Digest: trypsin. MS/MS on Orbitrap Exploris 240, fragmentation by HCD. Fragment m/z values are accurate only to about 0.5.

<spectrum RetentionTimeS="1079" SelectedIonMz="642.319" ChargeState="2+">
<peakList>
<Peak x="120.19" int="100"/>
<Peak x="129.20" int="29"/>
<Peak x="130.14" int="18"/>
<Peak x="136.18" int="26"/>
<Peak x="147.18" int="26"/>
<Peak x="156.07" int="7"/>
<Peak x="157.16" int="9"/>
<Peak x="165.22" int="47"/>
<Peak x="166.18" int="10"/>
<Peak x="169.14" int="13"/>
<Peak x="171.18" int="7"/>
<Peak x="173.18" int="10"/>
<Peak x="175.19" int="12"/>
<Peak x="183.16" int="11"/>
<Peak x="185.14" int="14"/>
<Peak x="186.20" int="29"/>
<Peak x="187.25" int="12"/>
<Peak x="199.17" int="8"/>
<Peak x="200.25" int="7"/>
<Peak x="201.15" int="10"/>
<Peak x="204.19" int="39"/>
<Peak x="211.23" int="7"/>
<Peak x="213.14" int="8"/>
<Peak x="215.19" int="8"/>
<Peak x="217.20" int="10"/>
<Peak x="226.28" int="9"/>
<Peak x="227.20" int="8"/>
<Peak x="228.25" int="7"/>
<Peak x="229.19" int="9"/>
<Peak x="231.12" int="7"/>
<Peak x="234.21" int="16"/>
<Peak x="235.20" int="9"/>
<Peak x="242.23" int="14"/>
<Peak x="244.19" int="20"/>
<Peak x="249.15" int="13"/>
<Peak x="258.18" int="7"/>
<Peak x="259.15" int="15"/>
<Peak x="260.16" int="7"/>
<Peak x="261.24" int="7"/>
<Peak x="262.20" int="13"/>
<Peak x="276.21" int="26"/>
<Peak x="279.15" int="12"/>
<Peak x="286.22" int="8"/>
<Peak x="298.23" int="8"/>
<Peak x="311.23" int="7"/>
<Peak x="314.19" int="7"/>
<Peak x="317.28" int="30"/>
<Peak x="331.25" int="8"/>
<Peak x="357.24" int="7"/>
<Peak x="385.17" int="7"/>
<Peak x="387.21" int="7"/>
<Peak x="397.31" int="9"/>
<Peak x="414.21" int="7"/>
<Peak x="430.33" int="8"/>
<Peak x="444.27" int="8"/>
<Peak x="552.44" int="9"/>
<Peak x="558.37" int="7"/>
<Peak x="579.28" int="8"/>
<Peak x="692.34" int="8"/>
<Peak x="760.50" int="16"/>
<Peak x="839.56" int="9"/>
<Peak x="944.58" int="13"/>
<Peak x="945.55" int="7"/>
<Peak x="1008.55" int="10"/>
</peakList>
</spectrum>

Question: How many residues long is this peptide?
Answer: 11 amino acid residues.

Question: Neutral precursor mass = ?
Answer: 1282.623 Da, obtained as 2 × (m/z − 1.00728).

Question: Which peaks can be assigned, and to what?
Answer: {"y1 +K": 147.18, "y2 +G": 204.19, "y3 +L": 317.28, "y4 +I": 430.33, "y5 +Q": 558.37, "y7 +SD": 760.50, "y9 +TM[+15.9949]": 1008.55, "b2 +FQ": 276.21, "y1-H2O": 129.20, "y2-H2O": 186.20, "b2-H2O": 258.18, "b2-NH3": 259.15}

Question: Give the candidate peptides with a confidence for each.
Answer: FQTM[+15.9949]SDQILGK
Certainty: 99%